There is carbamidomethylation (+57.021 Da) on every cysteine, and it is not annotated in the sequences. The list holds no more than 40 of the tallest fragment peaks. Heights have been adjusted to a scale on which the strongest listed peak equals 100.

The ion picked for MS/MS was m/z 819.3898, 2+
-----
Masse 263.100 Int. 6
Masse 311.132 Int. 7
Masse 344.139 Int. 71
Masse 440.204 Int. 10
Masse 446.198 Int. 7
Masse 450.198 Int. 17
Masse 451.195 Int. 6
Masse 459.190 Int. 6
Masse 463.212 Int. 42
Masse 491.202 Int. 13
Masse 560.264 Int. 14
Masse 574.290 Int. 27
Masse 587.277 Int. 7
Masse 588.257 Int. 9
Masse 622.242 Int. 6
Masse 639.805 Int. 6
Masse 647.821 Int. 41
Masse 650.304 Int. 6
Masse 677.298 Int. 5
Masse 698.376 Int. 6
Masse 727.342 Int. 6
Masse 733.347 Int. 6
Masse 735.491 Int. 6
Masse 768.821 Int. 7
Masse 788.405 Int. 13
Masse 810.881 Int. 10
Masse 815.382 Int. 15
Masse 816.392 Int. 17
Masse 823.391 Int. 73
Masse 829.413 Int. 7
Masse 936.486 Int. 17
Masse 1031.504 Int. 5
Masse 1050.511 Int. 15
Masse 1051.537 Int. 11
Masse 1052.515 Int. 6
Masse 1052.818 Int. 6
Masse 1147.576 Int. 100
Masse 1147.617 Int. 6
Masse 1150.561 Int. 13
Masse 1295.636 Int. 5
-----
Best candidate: DLDFPNLPYLMDGK - 90%
Theoretical neutral mass: 1636.7807 Da; Explained intensity: 73%; Bonds covered: 6 of 13; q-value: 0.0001; Residues the ladder does not order: D1-D3, P8-L10, M11-K14
Annotated peaks:
-----
Masse 263.100 Int. 6 "DF internal"
Masse 311.132 Int. 7 "?"
Masse 344.139 Int. 71 "b3"
Masse 440.204 Int. 10 "?"
Masse 446.198 Int. 7 "?"
Masse 450.198 Int. 17 "y4"
Masse 451.195 Int. 6 "?"
Masse 459.190 Int. 6 "?"
Masse 463.212 Int. 42 "a4"
Masse 491.202 Int. 13 "b4"
Masse 560.264 Int. 14 "a5"
Masse 574.290 Int. 27 "y10^2"
Masse 587.277 Int. 7 "?"
Masse 588.257 Int. 9 "b5"
Masse 622.242 Int. 6 "?"
Masse 639.805 Int. 6 "?"
Masse 647.821 Int. 41 "y11^2"
Masse 650.304 Int. 6 "?"
Masse 677.298 Int. 5 "?"
Masse 698.376 Int. 6 "PNLPYL internal"
Masse 727.342 Int. 6 "?"
Masse 733.347 Int. 6 "?"
Masse 735.491 Int. 6 "?"
Masse 768.821 Int. 7 "?"
Masse 788.405 Int. 13 "?"
Masse 810.881 Int. 10 "p-NH3^2"
Masse 815.382 Int. 15 "b7"
Masse 816.392 Int. 17 "?"
Masse 823.391 Int. 73 "y7"
Masse 829.413 Int. 7 "?"
Masse 936.486 Int. 17 "y8"
Masse 1031.504 Int. 5 "?"
Masse 1050.511 Int. 15 "y9"
Masse 1051.537 Int. 11 "?"
Masse 1052.515 Int. 6 "?"
Masse 1052.818 Int. 6 "?"
Masse 1147.576 Int. 100 "y10"
Masse 1147.617 Int. 6 "?"
Masse 1150.561 Int. 13 "?"
Masse 1295.636 Int. 5 "?"
-----

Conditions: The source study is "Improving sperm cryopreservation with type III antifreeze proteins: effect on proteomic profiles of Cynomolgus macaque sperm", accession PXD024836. Recorded for this sample: organism: Macaca fascicularis; material: sperm. The proteins were cleaved with trypsin. These spectra were measured on timsTOF Pro.